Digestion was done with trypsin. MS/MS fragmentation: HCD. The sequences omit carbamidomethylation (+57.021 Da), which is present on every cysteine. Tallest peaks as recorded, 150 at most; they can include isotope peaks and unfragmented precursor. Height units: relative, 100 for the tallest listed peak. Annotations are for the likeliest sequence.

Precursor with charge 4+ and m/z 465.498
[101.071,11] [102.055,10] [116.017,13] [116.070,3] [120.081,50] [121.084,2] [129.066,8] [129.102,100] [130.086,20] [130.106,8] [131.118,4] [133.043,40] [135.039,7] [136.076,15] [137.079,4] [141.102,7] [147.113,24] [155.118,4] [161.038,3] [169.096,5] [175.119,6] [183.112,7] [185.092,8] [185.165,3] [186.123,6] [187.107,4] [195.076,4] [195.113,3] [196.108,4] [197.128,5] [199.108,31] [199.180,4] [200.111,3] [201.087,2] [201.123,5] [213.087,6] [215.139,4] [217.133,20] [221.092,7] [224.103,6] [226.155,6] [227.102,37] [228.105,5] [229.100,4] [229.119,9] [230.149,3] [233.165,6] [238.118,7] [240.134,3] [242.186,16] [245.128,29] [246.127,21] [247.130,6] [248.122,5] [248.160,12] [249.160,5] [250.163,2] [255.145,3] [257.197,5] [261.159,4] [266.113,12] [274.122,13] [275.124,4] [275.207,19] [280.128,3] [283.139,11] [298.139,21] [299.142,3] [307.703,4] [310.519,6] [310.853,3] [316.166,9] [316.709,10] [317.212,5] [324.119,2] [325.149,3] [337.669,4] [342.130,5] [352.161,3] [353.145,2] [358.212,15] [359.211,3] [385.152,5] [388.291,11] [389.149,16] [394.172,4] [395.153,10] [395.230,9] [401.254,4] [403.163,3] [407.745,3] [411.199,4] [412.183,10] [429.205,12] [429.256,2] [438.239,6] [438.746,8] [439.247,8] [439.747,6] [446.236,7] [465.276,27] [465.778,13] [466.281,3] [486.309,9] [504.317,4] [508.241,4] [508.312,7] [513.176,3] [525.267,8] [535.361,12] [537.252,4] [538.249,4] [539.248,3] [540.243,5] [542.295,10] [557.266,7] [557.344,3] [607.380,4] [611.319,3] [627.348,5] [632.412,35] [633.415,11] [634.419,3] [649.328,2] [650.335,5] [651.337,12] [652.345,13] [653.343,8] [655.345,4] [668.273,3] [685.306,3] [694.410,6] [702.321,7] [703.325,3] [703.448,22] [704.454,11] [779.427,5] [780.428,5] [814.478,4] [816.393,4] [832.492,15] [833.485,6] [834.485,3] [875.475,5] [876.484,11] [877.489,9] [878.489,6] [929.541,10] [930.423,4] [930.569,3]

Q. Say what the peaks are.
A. y1 147.11 | y2 275.21 | y3 388.29 | y4 535.36 | y5 632.41 | y5++ 316.71 | y6 703.45 | y7 832.49 | y8 929.54 | y8+++ 310.52 | b4 429.21 | b5 542.30 | b6 702.32 | y1-H2O 129.10 | y1-NH3 130.09 | y2-H2O 257.20 | y7-H2O 814.48 | y7-H2O++ 407.75 | y11-H2O++ 650.34 | b3-NH3 283.14 | b4-H2O 411.20 | b4-NH3 412.18 | b5-NH3 525.27 | internal PEA-H2O 280.13 | internal PEA 298.14 | internal APF 316.17 | internal DPE-H2O 324.12 | internal DPE 342.13 | internal PFL 358.21 | internal EIC-H2O 385.15 | internal CLD 389.15 | internal EIC 403.16 | internal PFLK 486.31 | internal PEAPFL 655.35 | immonium E 102.06 | immonium F 120.08 | immonium C(cam) 133.04 | immonium F isotope 121.08 | y1-H2O isotope 130.11 | internal PEA isotope 299.14 | y8+++ isotope 310.85 | y5++ isotope 317.21 | y5 isotope 633.42 | y5 2nd isotope 634.42 | b6 isotope 703.33 | y6 isotope 704.45

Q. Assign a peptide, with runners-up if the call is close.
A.
* NGKEICLDPEAPFLKK, probability 99%

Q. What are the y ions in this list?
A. y1, y2, y3, y4, y5, y6, y7 and y8.

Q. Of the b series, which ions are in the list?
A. b4, b5 and b6.

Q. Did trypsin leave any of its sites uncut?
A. 2 missed, following K3 and K15.

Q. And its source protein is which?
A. C-X-C motif chemokine 5 (CXCL5, P42830), residues 86 to 101.